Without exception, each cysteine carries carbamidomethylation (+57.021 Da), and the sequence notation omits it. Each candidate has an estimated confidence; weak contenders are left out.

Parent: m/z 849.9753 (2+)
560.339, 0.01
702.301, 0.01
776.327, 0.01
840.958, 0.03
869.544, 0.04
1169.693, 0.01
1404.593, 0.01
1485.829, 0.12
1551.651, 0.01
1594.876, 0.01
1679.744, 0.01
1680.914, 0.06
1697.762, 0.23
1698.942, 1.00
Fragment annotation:
m/z 560.339: y(5)
m/z 869.544: y(8)
m/z 1169.693: y(11)
m/z 1485.829: y(14)
m/z 702.301: b(7)
m/z 840.958: parent-H2O^2
m/z 1698.942: parent
Putative peptide: NVTNTGDKPLVLSNVK (good)
Formula: C73H127N21O25
Theoretical neutral mass: 1697.9312 Da
Mass error: +2.9 ppm
Intensity explained: 78%
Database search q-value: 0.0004
Precursor neutral mass: 1697.936 Da
Cleavage: one end was not made by the enzyme
Residues whose order the peaks leave open: N1-V2, T3-T5, G6-D7, P9-V11, L12-K16

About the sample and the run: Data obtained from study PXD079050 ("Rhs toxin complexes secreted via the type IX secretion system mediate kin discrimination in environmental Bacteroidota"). Sample species: Chryseobacterium nematophagum. Recorded for this sample: material: culture supernatant (secreted proteins); genotype: wild type; time: overnight culture; extract: TCA precipitation. The sample was digested using trypsin. MS/MS acquired on timsTOF HT.